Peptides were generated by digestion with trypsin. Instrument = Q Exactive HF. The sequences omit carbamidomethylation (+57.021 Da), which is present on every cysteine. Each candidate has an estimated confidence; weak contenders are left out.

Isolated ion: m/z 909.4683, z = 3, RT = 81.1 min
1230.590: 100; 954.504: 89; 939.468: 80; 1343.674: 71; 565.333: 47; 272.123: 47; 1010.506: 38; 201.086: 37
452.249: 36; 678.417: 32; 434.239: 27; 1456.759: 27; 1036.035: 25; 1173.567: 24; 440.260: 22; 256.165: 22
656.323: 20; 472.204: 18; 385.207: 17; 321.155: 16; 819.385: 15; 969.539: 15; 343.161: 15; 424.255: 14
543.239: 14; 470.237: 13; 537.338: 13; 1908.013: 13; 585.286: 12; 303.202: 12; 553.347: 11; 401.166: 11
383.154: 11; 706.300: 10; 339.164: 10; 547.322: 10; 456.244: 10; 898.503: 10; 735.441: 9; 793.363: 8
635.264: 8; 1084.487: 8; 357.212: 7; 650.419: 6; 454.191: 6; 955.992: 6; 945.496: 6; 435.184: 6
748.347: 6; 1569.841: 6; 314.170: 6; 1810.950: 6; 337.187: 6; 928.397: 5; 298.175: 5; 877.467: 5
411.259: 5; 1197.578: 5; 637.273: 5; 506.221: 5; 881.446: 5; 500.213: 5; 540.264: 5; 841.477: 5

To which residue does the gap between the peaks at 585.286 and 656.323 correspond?
Gap: 71.037 | Match: alanine (A) | Residue mass: 71.037

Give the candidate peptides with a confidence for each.
AIAEAEAYPGPSLIIGYAPCELHGVK
Confidence: firm

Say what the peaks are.
1230.590: y11 | 954.504: y18²⁺ | 939.468: y8 | 1343.674: y12 | 565.333: int PGPSLI | 272.123: int AEA | 1010.506: y9 | 201.086: int AE | 452.249: int PGPSL | 1456.759: y13 | 1036.035: y19²⁺ | 1173.567: y10 | 440.260: y4 | 256.165: b3 | 656.323: b7 | 385.207: b4 | 819.385: b8 | 470.237: y8²⁺ | 1908.013: y18 | 585.286: b6 | 303.202: y3 | 553.347: y5 | 401.166: int AEAE | 339.164: int PGPS | 456.244: b5 | 357.212: a4 | 945.496: y18-H2O²⁺ | 435.184: int AEAY | 1569.841: y14 | 314.170: int IAE | 1810.950: y17 | 298.175: int PSL | 877.467: y16²⁺ | 411.259: int PSLI | 637.273: int PCELH | 500.213: int PCEL